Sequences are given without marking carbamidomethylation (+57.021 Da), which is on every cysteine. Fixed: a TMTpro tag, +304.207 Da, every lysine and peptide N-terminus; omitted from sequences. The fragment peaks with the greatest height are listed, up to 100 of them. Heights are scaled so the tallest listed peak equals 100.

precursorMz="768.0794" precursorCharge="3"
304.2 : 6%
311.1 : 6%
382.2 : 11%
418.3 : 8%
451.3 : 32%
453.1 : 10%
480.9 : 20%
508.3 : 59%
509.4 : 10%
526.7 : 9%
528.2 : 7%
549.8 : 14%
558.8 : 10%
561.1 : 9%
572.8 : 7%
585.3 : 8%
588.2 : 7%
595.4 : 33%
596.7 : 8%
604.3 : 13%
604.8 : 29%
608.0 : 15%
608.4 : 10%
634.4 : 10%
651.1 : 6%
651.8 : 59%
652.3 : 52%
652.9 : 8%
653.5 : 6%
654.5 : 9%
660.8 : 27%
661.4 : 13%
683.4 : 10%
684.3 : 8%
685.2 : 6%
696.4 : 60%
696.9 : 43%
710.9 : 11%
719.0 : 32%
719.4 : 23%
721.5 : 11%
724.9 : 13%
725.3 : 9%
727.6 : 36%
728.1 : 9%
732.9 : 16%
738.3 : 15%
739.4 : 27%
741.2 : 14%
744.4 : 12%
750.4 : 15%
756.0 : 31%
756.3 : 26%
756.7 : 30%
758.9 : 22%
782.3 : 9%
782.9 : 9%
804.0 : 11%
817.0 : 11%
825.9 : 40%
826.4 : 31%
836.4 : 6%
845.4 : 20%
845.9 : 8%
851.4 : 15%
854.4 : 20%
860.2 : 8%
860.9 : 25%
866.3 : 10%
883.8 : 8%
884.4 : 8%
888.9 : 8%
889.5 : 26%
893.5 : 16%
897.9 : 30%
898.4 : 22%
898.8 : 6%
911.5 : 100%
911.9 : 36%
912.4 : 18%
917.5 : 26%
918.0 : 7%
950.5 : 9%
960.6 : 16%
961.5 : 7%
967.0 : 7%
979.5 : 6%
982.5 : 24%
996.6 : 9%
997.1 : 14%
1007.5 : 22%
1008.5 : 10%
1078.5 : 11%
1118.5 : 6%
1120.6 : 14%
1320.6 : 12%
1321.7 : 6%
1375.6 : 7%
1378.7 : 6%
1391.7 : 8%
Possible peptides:
1. LGIDSVACSLAGDSGSGK (secure)
Elemental formula: C84[13C]14H166N22[15N]4O34S
Calculated mass: 2301.2132 Da
Precursor error: +1.4 ppm
Bonds covered: 15 of 17
Protein: Septum formation-related domain-containing protein (KY5_0553c, A0A291Q1F0)
Taxon: Streptomyces formicae
Measured neutral mass: 2301.216 Da
Order not fixed by the main ion series: G2-I3, D4-S5
Peak annotations:
mz,ion
911.5,y7+
696.4,b11++
508.3,y2+
651.8,b10-H2O++
652.3,y4+
825.9,b14++
595.4,y3+
451.3,y1+
756.7,y13++
897.9,b16++
604.8,b9++
739.4,y5+
660.8,b10++
889.5,b6+
917.5,b17-H2O++
982.5,y8+
845.4,b15-H2O++
854.4,y6+ or b15++
960.6,b7+
1120.6,b8+
724.9,b12++
1320.6,b10+
1078.5,y9-NH3+
817.0,b14-H2O++
509.4,y2+ M+1
634.4,y4-H2O+
782.3,b13++
888.9,b16-H2O++
418.3,b1+
1391.7,b11+
961.5,b7+ M+1
588.2,b3+
836.4,y6-H2O+
1321.7,b10+ M+1

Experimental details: Biological source: Streptomyces formicae. Sample details: material: whole-cell biomass; medium: SFM agar; time: 5 days growth. Proteolysis: trypsin. Data were collected with CID fragmentation on Orbitrap Eclipse. Fragment masses are of low resolution, good to about 0.5 m/z.